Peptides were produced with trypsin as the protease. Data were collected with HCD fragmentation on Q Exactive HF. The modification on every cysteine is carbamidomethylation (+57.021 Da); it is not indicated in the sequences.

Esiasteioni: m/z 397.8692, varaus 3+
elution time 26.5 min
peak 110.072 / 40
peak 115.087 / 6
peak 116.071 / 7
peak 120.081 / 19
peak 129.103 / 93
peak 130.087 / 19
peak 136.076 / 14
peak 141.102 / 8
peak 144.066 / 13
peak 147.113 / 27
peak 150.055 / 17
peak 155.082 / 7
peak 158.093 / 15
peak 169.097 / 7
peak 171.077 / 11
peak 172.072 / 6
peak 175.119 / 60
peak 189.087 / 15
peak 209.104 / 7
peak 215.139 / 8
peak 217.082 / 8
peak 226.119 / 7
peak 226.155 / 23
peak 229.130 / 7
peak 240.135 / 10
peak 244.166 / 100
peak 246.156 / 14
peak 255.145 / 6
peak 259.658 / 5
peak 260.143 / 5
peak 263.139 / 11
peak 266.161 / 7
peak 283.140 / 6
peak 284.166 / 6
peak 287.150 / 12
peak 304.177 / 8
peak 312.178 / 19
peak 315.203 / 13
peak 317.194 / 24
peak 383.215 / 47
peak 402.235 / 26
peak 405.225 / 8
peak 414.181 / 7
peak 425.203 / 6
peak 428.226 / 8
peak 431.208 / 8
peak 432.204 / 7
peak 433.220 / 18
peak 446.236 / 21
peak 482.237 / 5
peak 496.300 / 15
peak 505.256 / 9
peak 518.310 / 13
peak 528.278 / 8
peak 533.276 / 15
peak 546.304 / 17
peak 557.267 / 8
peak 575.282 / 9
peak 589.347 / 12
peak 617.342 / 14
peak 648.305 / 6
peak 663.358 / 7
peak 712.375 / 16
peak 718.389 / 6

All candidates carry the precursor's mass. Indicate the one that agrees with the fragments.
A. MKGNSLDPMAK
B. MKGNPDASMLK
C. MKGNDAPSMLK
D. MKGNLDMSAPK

Answer: D (MKGNLDMSAPK).

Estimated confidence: near certain
Marked peaks:
m/z 147.11: y1 +K
m/z 244.17: y2 +P
m/z 315.20: y3 +A
m/z 402.24: y4 +S
m/z 533.28: y5 +M
m/z 648.31: y6 +D
m/z 260.14: b2 +MK
m/z 431.21: b4 +GN
m/z 129.10: y1-H2O
m/z 130.09: y1-NH3
m/z 226.16: y2-H2O
m/z 414.18: b4-NH3
Probable second peptide in the scan: DTHKSEIAHR, 3+, precursor 398.54. Ions: y1 175.12, b2 217.08, y2 312.18, y3 383.22, b4 482.24, y4 496.30, y6 712.38